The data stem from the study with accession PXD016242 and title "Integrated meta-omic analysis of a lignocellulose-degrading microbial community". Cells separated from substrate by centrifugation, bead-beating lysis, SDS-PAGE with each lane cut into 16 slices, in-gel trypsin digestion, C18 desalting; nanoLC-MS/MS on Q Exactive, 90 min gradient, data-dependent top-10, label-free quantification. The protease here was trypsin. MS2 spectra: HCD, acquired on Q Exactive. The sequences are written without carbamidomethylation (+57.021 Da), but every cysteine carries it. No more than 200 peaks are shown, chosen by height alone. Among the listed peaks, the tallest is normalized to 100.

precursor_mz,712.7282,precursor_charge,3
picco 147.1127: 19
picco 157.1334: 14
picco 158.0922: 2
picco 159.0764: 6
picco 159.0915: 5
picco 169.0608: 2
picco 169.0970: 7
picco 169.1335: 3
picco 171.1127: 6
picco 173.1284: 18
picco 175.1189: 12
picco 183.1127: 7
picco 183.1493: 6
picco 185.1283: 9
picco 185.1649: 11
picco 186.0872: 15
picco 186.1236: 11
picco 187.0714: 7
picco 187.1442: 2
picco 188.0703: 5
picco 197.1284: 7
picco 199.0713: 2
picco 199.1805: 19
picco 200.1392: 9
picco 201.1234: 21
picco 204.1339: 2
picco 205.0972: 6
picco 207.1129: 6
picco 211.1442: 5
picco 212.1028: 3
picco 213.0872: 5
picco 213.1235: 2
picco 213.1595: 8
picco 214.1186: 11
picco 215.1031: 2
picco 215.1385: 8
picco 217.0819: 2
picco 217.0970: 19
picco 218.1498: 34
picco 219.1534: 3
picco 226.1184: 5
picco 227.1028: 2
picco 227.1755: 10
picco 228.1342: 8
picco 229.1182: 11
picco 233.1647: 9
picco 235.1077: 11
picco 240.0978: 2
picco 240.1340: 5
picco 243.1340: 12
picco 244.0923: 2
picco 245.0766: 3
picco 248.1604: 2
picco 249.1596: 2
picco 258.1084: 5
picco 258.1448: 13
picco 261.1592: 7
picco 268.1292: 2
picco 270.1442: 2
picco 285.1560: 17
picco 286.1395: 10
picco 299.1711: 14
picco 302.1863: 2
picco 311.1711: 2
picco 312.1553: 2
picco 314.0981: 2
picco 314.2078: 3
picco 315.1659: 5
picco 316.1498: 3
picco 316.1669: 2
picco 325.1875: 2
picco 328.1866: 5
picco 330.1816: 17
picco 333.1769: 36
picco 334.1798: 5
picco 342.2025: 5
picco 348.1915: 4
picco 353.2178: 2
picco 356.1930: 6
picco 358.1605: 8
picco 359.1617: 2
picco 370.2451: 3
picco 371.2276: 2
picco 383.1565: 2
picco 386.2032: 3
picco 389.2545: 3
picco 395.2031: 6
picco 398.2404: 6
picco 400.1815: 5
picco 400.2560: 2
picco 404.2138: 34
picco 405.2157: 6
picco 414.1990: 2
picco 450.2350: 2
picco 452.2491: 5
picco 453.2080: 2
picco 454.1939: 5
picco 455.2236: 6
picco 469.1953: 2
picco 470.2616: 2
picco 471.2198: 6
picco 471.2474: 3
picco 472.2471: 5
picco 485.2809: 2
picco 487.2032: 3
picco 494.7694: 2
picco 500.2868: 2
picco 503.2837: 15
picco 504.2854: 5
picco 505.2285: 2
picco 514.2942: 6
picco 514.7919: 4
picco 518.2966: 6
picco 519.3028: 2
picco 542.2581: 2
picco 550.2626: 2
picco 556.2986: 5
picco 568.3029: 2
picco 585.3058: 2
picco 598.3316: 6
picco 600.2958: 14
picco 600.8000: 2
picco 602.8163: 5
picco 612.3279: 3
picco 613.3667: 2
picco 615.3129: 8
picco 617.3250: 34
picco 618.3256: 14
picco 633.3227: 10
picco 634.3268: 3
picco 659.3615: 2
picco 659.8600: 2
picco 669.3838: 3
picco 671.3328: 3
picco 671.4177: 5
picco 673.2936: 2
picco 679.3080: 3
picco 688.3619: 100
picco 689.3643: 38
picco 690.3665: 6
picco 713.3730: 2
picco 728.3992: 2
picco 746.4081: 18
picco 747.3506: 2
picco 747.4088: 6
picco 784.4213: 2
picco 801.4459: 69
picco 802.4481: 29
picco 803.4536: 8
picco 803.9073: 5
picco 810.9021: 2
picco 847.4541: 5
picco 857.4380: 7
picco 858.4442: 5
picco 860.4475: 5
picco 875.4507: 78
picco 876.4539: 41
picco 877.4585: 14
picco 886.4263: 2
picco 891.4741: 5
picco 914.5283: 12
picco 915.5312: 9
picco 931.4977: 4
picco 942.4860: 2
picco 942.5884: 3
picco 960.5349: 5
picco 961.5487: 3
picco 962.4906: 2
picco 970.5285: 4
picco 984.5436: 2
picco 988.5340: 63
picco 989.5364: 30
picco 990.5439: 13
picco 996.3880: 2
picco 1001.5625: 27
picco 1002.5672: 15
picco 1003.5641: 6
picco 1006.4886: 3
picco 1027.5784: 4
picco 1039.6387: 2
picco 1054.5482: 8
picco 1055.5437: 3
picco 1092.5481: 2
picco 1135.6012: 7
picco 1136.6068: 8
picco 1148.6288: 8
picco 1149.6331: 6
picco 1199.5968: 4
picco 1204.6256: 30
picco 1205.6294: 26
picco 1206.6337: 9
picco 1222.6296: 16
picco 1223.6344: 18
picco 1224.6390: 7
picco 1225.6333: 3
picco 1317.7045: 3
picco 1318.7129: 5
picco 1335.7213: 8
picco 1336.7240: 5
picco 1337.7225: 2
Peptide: KFIEN(+0.98)LEIFSLLANVADAK
Confidence in the match: confident, 98%
Modified residues: deamidation on N5
Formula: C99H158N22O30
Calculated mass: 2135.1514 Da
Precursor error: +5.3 ppm
Explained intensity: 79%
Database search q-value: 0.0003
Neutral mass: 2135.163 Da
Stretches of unproven order: K1-I3
Peak labels:
y(1)	147.1127
int. LA-28	157.1334
int. AN-28	158.0922
int. AD-28	159.0764
int. VA	171.1127
int. LA	185.1283
int. AN	186.0872
b(3)-18^2	186.1236
int. AD	187.0714
int. LL-28	199.1805
y(2)-18	200.1392
y(2)-17	201.1234
int. FS-28	207.1129
int. NV	214.1186
int. IE-28	215.1385
int. EN(+0.98)-28	217.0819
int. FS-18	217.0970
y(2)	218.1498
y(2)+i	219.1534
int. LL	227.1755
int. N(+0.98)L	229.1182
int. FI-28	233.1647
int. FS	235.1077
int. IE	243.1340
int. EN(+0.98)	245.0766
int. ADA	258.1084
int. FI	261.1592
int. ANV	285.1560
int. VAD	286.1395
int. LAN	299.1711
int. SLL	314.2078
y(3)-18	315.1659
y(3)-17	316.1498
y(3)-18+i	316.1669
int. IFS-18	330.1816
y(3)	333.1769
y(3)+i	334.1798
int. IFS	348.1915
int. ANVA	356.1930
int. IEN(+0.98)	358.1605
int. IEN(+0.98)+i	359.1617
y(4)-18	386.2032
b(3)	389.2545
int. LANV	398.2404
int. NVAD	400.1815
y(4)	404.2138
y(4)+i	405.2157
int. IEN(+0.98)L	471.2474
int. EN(+0.98)LE	487.2032
b(8)^2	494.7694
b(4)-18	500.2868
y(5)	503.2837
y(5)+i	504.2854
int. FIEN(+0.98)	505.2285
b(4)	518.2966
b(4)+i	519.3028
b(9)^2	568.3029
y(6)-17	600.2958
b(10)-18^2	602.8163
b(5)-18	615.3129
y(6)	617.3250
y(6)+i	618.3256
b(5)	633.3227
b(5)+i	634.3268
b(11)-18^2	659.3615
b(11)-18^2+i	659.8600
y(7)-17	671.3328
y(7)	688.3619
y(7)+i	689.3643
y(7)+2i	690.3665
b(6)-18	728.3992
b(6)	746.4081
b(6)+i	747.4088
y(8)-17	784.4213
y(8)	801.4459
y(8)+i	802.4481
y(8)+2i	803.4536
a(7)	847.4541
b(7)-18	857.4380
b(7)-18+i	858.4442
b(7)	875.4507
b(7)+i	876.4539
b(7)+2i	877.4585
y(9)	914.5283
y(9)+i	915.5312
a(8)	960.5349
b(8)-18	970.5285
y(10)-17	984.5436
b(8)	988.5340
b(8)+i	989.5364
b(8)+2i	990.5439
y(10)	1001.5625
y(10)+i	1002.5672
y(10)+2i	1003.5641
b(9)	1135.6012
b(9)+i	1136.6068
y(11)	1148.6288
y(11)+i	1149.6331
b(10)-18	1204.6256
b(10)-18+i	1205.6294
b(10)-18+2i	1206.6337
b(10)	1222.6296
b(10)+i	1223.6344
b(10)+2i	1224.6390
b(10)+3i	1225.6333
b(11)-18	1317.7045
b(11)	1335.7213
b(11)+i	1336.7240
b(11)+2i	1337.7225